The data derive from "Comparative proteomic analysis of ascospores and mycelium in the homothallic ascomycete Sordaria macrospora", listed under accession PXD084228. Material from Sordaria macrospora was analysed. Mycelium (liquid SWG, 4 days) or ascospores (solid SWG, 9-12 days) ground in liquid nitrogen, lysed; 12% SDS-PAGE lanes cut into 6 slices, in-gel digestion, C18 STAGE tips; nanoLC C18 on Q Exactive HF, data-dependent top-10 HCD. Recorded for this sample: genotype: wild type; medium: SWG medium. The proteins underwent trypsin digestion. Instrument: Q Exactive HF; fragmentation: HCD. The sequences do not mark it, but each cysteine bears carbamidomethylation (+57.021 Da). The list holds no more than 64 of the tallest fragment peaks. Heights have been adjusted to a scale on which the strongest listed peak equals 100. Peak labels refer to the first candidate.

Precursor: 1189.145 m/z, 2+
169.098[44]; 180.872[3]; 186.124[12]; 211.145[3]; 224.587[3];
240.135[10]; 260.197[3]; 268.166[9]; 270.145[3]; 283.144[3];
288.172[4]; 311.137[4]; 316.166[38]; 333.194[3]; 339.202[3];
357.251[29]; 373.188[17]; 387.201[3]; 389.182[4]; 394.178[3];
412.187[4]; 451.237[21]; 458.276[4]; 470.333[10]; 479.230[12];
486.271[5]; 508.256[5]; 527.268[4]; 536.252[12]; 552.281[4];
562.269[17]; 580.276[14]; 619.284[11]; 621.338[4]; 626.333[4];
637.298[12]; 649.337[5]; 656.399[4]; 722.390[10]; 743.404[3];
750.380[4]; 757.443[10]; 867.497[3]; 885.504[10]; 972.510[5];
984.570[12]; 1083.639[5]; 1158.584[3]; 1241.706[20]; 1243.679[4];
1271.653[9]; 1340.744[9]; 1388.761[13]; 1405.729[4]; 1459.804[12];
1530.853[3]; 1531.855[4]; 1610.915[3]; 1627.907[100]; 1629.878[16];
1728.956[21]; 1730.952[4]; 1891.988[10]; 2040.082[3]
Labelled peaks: y16 (1627.907), internal PA (169.098), internal PAF (316.166), y3 (357.251), y17 (1728.956), y12 (1241.706), internal PAFYT (580.276), y13 (1388.761), y9 (984.570), y14 (1459.804), internal PAFY (479.230), y18 (1891.988), internal PAA (240.135), y7 (757.443), a7 (722.390), y4 (470.333), y8 (885.504), b3 (268.166), b5 (486.271), y10 (1083.639), b6 (649.337), b7 (750.380), y6 (656.399), a5 (458.276), a6 (621.338), internal FY (311.137), internal FYT (412.187), y15 M+1 (1531.855), internal TPA (270.145), b4 (339.202), internal FYT-18 (394.178), y8-18 (867.497), y15 (1530.853), internal IP (211.145), y2 (260.197), internal PAAF (387.201), internal FY-28 (283.144)
Peptide matches:
- GIPAFYTPAAFGTVVQTGELPLK [0.99]
Modifications: none | Calculated monoisotopic mass: 2376.2729 Da | Explained intensity: 70% | Observed mass: 2376.275 Da | Order not fixed by the main ion series: G1-P3, G12-T13, G18-E19, L22-K23